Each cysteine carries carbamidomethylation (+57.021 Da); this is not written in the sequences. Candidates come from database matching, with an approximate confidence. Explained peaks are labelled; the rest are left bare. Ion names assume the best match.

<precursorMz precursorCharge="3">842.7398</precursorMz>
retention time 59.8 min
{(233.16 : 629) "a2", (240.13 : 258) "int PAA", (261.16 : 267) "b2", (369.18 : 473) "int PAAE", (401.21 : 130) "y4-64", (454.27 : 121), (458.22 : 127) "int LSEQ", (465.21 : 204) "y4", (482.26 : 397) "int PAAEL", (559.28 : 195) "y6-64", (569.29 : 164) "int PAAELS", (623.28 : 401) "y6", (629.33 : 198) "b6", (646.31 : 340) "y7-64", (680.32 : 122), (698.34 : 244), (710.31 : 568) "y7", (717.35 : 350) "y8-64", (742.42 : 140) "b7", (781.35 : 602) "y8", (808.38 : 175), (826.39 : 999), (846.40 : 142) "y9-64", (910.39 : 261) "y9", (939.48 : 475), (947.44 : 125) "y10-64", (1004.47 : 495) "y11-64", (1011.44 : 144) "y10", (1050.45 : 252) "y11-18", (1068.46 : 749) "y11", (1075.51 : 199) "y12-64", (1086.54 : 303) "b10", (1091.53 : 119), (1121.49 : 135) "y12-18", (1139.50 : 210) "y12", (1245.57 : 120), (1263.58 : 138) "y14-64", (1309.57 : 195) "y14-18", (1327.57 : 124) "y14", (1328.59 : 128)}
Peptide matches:
#1 IFPAAELSEQISTAGTEASGTGNM[+15.9949]K [very high, 99%]
Formula: C106H172N28O41S; Mass error: +0.8 ppm; Matched intensity: 78%; Bond coverage: 13 of 24; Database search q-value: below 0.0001; From protein: Alpha-1,4 glucan phosphorylase (A0A3Q0KNL7); Location: 652-676; Order taken from the database: I1-F2, P3-E6, S8-Q10, S12-T13, G20-T21, G22-K25

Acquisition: The sample under study is from Schistosoma mansoni. The peptides result from digestion with trypsin.